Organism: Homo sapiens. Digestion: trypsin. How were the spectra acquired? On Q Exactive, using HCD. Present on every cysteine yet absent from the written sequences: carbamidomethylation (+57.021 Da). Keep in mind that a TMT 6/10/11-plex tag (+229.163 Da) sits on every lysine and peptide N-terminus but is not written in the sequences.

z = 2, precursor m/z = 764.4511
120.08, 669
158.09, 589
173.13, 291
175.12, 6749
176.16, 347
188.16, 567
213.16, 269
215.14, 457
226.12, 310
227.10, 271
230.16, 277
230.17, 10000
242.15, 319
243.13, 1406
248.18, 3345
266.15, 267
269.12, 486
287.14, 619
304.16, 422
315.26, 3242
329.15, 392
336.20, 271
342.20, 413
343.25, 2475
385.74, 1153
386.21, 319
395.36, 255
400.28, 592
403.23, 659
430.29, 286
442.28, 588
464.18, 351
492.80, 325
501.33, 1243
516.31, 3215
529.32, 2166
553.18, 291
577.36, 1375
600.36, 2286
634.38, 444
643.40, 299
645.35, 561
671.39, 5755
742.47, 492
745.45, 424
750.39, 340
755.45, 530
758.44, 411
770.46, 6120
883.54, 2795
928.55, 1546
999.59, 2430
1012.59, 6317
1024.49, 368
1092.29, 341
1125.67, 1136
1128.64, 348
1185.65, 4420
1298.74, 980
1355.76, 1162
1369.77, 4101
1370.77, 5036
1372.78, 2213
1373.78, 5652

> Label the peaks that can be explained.
230.17: whole tag
175.12: y1
1012.59: b8
770.46: b6
671.39: b5
1185.65: y11
315.26: a1
516.31: y4
883.54: b7
343.25: b1
999.59: y9
600.36: b4
529.32: b3
928.55: y8
243.13: internal-LE
501.33: a3
1125.67: b9
403.23: y3
287.14: y2-NH3
400.28: b2
158.09: y1-NH3
645.35: y5
755.45: p-H2O++
742.47: a6
215.14: internal-LE-CO
304.16: y2
342.20: internal-VLE
758.44: y6
329.15: internal-GEAA
1128.64: y10
242.15: internal-AAV
386.21: y3-NH3
643.40: a5
213.16: internal-VL

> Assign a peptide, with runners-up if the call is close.
LGEAAVLEIVER
Reliability: 0.99

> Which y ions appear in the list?
y1, y2, y3, y4, y5, y6, y8, y9, y10 and y11.

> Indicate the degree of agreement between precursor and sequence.
The m/z calculates to 764.4508, so the error is +0.4 ppm.

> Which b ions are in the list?
b1, b2, b3, b4, b5, b6, b7, b8 and b9.